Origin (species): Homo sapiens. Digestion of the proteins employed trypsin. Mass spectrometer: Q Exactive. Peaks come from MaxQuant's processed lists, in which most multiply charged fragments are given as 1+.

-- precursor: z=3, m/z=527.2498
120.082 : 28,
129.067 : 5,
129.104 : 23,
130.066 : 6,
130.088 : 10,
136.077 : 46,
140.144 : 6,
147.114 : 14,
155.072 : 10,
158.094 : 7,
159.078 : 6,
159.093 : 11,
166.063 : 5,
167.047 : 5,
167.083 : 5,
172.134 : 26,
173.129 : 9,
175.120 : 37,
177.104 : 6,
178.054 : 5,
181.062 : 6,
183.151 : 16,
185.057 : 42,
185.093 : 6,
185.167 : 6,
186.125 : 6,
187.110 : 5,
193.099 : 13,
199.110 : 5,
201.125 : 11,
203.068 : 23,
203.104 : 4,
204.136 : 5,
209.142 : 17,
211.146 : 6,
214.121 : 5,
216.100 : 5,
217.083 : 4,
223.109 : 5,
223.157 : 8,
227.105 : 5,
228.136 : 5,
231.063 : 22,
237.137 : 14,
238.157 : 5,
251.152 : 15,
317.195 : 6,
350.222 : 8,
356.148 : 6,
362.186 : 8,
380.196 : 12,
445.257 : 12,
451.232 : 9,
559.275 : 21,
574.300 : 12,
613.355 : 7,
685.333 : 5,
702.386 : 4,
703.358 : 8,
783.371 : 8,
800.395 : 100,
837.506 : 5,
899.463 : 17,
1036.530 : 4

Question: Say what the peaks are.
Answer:
* 800.395 = y7
* 175.120 = y1
* 203.068 = a2
* 231.063 = b2
* 899.463 = y8
* 574.300 = y5
* 445.257 = y4
* 380.196 = internal EIH
* 451.232 = internal AEIH
* 783.371 = y7-17
* 362.186 = internal EIH-18
* 350.222 = internal IHV
* 158.094 = y1-17
* 356.148 = internal PEE
* 317.195 = y3
* 685.333 = y6-18
* 1036.530 = y9

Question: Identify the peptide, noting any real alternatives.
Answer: DDAEIHVPEEQAAR
Probability correct: 99%

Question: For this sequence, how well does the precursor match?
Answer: +0.1 ppm, based on a calculated m/z of 527.2497.

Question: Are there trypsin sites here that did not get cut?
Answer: None.

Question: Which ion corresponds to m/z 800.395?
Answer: mz=800.395; ion=y7; description=the last 7 residues (PEEQAAR), charge 1+